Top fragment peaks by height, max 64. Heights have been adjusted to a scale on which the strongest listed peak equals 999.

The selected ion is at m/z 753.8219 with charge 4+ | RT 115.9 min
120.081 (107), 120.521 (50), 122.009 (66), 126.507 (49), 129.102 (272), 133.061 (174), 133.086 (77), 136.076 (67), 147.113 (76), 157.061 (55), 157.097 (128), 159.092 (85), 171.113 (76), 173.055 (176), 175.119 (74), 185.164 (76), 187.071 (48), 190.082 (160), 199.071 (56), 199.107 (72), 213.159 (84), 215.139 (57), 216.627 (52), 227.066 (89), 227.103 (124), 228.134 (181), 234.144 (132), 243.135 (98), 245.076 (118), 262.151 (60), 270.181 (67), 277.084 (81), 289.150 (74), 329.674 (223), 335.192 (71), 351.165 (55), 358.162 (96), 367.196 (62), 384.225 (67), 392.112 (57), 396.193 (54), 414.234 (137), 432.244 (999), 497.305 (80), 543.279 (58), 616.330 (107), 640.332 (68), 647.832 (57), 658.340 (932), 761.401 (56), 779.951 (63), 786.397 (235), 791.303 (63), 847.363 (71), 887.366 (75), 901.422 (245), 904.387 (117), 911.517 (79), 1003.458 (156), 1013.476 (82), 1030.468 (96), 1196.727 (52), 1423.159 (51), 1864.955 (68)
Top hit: GVINLEEC[+45.9877]VIEDASDSDM[+15.9949]EDGAPEPTSK, firm, 99%
PTMs: methylthio (MMTS) blocking on C8 and oxidation on M18
Calculated mass: 3011.2570 Da
Error: +0.5 ppm
Intensity explained: 75%
Protein match: dynamin GTPase (AXG93_1838s1110, A0A176WGT2)
Position in protein: 619-646
Taxon: Marchantia polymorpha
Residues the ladder does not order: G1-V2, E6-C8, I10-M18, G21-A22, P23-E24
Interpreted peaks: y4 = 432.244, y6 = 658.340, a2 = 129.102, y9 = 901.422, y8 = 786.397, y6^2 = 329.674, internal-IN = 228.134, internal-DG = 173.055, b9 = 1003.458, y4-18 = 414.234, y2 = 234.144, b2 = 157.097, internal-PE = 227.103, internal-ED = 245.076, b8 = 904.387, internal-LE = 243.135, internal-IED = 358.162, y10 = 1030.468, internal-ED-18 = 227.066, y3-18^2 = 159.092, internal-VI = 213.159, internal-M[+15.9949]E = 277.084, b5 = 497.305, internal-VI-28 = 185.164, internal-PT-28 = 171.113, y1 = 147.113, b8-17 = 887.366, internal-PT = 199.107, y3 = 335.192, y6-18 = 640.332, b3 = 270.181, b4 = 384.225, b4-17 = 367.196, y5-18 = 543.279, internal-DM[+15.9949]E = 392.112, internal-LE-28 = 215.139, y4^2 = 216.627, internal-DA = 187.071

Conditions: The sample is from Marchantia polymorpha. The proteins had been digested by trypsin. Run on Orbitrap Exploris 480, fragmented with HCD.